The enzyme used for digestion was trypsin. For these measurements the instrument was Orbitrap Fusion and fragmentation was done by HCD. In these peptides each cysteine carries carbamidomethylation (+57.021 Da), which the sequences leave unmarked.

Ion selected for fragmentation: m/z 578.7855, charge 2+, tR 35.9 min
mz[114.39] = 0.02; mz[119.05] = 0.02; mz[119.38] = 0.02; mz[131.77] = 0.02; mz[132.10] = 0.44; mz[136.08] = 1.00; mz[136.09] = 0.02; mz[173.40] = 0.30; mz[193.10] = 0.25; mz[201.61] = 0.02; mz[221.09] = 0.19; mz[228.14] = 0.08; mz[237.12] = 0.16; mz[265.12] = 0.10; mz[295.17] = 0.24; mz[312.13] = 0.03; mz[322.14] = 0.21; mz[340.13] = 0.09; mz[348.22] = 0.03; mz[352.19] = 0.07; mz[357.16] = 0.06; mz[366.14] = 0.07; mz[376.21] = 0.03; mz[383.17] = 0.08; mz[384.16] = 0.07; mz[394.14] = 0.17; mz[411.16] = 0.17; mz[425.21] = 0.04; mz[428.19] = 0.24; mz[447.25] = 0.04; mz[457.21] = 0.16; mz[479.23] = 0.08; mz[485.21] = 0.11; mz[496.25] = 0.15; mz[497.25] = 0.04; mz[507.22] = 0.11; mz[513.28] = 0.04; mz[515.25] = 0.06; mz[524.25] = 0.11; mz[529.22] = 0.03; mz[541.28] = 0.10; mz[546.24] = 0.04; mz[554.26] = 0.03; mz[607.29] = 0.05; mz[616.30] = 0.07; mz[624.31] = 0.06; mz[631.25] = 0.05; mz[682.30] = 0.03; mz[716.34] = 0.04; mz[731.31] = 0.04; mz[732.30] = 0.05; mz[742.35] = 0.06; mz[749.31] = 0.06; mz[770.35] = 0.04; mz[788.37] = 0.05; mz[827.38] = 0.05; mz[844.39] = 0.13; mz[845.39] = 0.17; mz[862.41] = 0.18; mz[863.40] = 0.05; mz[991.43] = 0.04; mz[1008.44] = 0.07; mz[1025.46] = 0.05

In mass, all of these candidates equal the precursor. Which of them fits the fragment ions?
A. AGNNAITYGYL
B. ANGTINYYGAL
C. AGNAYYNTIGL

A, peptide AGNNAITYGYL. The matched b and y ions number 10 for A, 2 for B and 2 for C.

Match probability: 99%
Annotated peaks: 132.10: y1, 295.17: y2, 352.19: y3, 515.25: y4, 616.30: y5, 357.16: b4, 428.19: b5, 541.28: b6, 862.41: b9, 1025.46: b10, 340.13: b4-NH3, 411.16: b5-NH3, 524.25: b6-NH3, 624.31: b7-H2O, 788.37: b8-NH3, 844.39: b9-H2O, 845.39: b9-NH3, 1008.44: b10-NH3, 193.10: int YG-CO, 221.09: int YG, 237.12: int TY-CO, 265.12: int TY, 322.14: int TYG, 384.16: int YGY, 485.21: int TYGY, 136.08: Y immonium